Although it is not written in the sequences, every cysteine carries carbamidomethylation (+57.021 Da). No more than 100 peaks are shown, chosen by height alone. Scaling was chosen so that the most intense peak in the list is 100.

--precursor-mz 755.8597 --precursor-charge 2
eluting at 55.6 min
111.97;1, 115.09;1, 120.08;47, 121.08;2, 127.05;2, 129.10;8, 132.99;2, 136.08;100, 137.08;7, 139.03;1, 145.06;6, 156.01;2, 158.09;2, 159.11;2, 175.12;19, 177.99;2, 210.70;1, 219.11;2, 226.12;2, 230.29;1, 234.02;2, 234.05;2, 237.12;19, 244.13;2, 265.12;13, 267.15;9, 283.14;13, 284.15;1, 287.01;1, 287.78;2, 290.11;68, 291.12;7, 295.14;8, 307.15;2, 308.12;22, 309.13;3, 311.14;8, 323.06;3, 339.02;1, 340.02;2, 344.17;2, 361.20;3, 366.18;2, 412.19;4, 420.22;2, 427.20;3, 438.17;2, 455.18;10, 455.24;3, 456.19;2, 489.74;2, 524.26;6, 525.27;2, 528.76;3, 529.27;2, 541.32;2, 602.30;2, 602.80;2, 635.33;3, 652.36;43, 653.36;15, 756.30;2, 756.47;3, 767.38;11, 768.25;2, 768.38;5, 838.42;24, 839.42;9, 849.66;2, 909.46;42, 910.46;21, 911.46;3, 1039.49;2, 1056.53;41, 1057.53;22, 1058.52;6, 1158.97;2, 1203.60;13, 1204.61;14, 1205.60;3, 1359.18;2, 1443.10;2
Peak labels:
175.12  y1
361.20  y2
524.26  y3
652.36  y4
767.38  y5
838.42  y6
909.46  y7
1056.53  y8
528.76  y8(2+)
1203.60  y9
602.30  y9(2+)
145.06  b1
308.12  b2
158.09  y1-NH3
344.17  y2-NH3
635.33  y4-NH3
290.11  b2-H2O
427.20  a3
219.11  FA internal
244.13  DK internal
267.15  FF-CO internal
283.14  YF-CO internal
295.14  FF internal
311.14  YF internal
366.18  FFA internal
120.08  immonium F
136.08  immonium Y
121.08  immonium F+i
137.08  immonium Y+i
284.15  YF-CO internal+i
291.12  b2-H2O+i
309.13  b2+i
525.27  y3+i
529.27  y8(2+)+i
602.80  y9(2+)+i
653.36  y4+i
768.38  y5+i
839.42  y6+i
910.46  y7+i
911.46  y7+2i
1057.53  y8+i
1204.61  y9+i
1205.60  y9+2i
Call: (+43.01)-TYFFAADKYWR
P(correct): 99%
Calculated monoisotopic mass: 1509.7041 Da; Source protein: Stromelysin-2 (MMP10, P09238); Position in protein: 399-409; Species: Homo sapiens; Measured neutral mass: 1509.705 Da; Residues whose order the peaks leave open: none

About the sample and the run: Sample from Homo sapiens. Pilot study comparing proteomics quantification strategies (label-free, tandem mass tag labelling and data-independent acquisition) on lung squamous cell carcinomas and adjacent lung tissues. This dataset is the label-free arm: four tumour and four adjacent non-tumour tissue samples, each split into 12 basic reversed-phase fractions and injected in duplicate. The sample: material: lung tissue; clinical group: lung squamous cell carcinoma tumor; method: label-free LC-MS/MS, Q Exactive, basic reversed-phase fractionation; fraction: bRPLC fraction 11. Proteolysis was carried out with trypsin. Ion dissociation was performed by HCD.